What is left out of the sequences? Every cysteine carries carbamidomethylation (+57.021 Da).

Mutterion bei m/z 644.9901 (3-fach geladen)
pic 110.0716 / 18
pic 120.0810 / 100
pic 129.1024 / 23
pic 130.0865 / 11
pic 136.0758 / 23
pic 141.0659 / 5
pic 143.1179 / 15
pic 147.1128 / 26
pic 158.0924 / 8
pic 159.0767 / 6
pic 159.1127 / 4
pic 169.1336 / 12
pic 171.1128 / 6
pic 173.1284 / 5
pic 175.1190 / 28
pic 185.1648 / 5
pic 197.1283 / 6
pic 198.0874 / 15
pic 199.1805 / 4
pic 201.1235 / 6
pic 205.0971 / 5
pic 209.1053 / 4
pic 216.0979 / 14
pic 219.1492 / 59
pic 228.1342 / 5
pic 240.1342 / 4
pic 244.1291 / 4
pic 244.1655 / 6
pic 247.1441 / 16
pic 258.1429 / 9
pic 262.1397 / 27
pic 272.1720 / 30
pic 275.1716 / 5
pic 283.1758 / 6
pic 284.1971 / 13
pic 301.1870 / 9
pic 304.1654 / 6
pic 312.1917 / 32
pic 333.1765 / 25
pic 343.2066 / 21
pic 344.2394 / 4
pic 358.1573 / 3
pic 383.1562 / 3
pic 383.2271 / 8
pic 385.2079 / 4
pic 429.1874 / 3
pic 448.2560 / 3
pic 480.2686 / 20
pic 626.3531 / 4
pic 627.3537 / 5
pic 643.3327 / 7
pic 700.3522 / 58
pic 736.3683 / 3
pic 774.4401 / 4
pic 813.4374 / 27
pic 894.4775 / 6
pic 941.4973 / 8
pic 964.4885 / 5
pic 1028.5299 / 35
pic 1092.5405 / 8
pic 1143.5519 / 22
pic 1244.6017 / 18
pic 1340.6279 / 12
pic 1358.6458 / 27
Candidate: VFGTGINTDSQIGYHAPR [0.99]
PTMs: none
Molecular formula: C85H129N25O27
Calculated mass: 1931.9490 Da
Precursor error: -0.3 ppm
Matched intensity: 68%
Backbone bonds with an ion: 15 of 17
Measured neutral mass: 1931.948 Da
Order not fixed by the main ion series: V1-F2, T4-G5
Peak annotations:
H immonium: 110.0716
F immonium: 120.0810
Y immonium: 136.0758
int GT-H2O: 141.0659
int GI-CO: 143.1179
y1-NH3: 158.0924
int GT: 159.0767
int GI: 171.1128
y1: 175.1190
int NT-H2O: 198.0874
int FG: 205.0971
int HA: 209.1053
int NT: 216.0979
a2: 219.1492
int IN: 228.1342
b2: 247.1441
y2: 272.1720
b3: 304.1654
y3: 343.2066
int GYHA: 429.1874
y4: 480.2686
y5: 643.3327
y6: 700.3522
y13^2: 736.3683
y7: 813.4374
y8: 941.4973
y9: 1028.5299
y10: 1143.5519
y11: 1244.6017
y12-H2O: 1340.6279
y12: 1358.6458

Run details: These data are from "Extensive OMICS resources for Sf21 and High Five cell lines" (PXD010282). The study covers Spodoptera frugiperda and Trichoplusia ni. Experimental condition: strain: Sf21; material: cells; extract: tryptic peptides, high pH reversed-phase prefractionated; method: MaxQuant Andromeda peak list, HCD FTMS. The peptides come from proteins digested with trypsin. Processing: isotope clusters collapsed and converted to charge 1; other peaks left as measured.